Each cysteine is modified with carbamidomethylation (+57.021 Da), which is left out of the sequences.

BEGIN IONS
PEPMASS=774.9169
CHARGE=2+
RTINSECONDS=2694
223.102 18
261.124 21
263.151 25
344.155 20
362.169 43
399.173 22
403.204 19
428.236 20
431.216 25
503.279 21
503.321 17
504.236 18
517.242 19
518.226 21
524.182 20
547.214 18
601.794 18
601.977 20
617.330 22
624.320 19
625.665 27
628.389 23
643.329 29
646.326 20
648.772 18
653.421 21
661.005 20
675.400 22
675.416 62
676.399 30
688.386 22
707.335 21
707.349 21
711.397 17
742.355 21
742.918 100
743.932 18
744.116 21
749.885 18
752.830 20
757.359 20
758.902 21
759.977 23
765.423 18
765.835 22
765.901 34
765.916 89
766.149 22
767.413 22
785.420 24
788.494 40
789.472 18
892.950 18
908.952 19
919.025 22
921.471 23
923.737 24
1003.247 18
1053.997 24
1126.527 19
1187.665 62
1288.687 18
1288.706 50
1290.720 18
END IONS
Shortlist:
- M[Oxidation]ITGDNLITATAIAK: 90%
PTMs: oxidation on M1 | Molecular formula: C66H117N17O23S | Calculated mass: 1547.8229 Da | Error: -2.4 ppm | Matched intensity: 27% | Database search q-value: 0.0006 | Protein: Potassium-transporting ATPase ATP-binding subunit (NEF87_001576, A0ABY6HPD0) | Residues: 588-602 | Taxon: Candidatus Lokiarchaeum | Neutral mass: 1547.819 Da | Order taken from the database: M1-I2, G4-L7, T9-A10, T11-K15
Matched peaks: {"y5": 503.321, "y7": 675.400, "y8": 788.494, "y12": 1187.665, "y13": 1288.706, "b2": 261.124, "b3": 362.169, "p-CH4SO(2+)": 742.918, "p-H2O(2+)": 765.916}

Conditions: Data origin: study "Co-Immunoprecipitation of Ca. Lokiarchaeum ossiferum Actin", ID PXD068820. The material is from Candidatus Lokiarchaeum ossiferum. Sample conditions: material: formaldehyde-crosslinked cell lysate; treatment: IgG beads (control); extract: immunoprecipitation, on-bead digest. The digesting enzyme was trypsin. Recorded on timsTOF HT.